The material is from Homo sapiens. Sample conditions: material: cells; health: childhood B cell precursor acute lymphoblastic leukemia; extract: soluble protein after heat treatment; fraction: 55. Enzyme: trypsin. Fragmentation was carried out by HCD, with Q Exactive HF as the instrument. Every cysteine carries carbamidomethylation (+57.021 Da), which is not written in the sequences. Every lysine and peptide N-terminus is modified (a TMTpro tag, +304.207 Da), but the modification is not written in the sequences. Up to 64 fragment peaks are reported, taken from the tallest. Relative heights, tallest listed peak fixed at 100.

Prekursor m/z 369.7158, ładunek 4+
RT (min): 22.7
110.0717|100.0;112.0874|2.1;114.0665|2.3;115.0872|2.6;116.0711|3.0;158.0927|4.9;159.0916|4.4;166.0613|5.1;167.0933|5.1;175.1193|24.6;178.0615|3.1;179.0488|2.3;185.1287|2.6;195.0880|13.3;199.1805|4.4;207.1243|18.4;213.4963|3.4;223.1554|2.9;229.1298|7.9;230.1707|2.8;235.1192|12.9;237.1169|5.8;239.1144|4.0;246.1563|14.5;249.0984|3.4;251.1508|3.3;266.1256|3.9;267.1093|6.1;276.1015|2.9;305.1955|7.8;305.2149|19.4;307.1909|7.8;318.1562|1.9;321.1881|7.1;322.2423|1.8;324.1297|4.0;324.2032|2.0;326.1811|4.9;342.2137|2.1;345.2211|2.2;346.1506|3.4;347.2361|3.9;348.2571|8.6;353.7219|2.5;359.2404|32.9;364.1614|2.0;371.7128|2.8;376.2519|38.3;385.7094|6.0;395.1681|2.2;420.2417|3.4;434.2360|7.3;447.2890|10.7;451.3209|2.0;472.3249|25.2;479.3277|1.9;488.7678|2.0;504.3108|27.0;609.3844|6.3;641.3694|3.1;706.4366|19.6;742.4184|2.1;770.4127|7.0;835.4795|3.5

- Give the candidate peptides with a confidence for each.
  #1 AAGHEPHLLAR | very high

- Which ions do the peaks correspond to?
  175.1193 y1 | 246.1563 y2 | 359.2404 y3 | 472.3249 y4 | 609.3844 y5 | 305.1955 y5^2+ | 706.4366 y6 | 353.7219 y6^2+ | 835.4795 y7 | 376.2519 b1 | 447.2890 b2 | 504.3108 b3 | 641.3694 b4 | 321.1881 b4^2+ | 770.4127 b5 | 385.7094 b5^2+ | 434.2360 b6^2+ | 158.0927 y1-17 | 229.1298 y2-17 | 342.2137 y3-17 | 348.2571 a1 | 742.4184 a5 | 167.0933 GH-28 internal | 185.1287 LA internal | 195.0880 GH internal | 207.1243 PH-28 internal | 223.1554 HL-28 internal | 235.1192 PH internal | 239.1144 HE-28 internal | 249.0984 HE-18 internal | 251.1508 HL internal | 266.1256 AGH internal | 267.1093 HE internal | 324.1297 GHE internal | 346.1506 HEP-18 internal | 364.1614 HEP internal | 395.1681 AGHE internal | 110.0717 immonium H | 112.0874 immonium R-17 | 305.2149 cleaved tag

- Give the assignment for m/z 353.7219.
  m/z 353.7219 is due to y6^2+, that is, the last 6 residues (PHLLAR), charge 2+.

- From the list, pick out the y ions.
  y1, y2, y3, y4, y5, y6 and y7.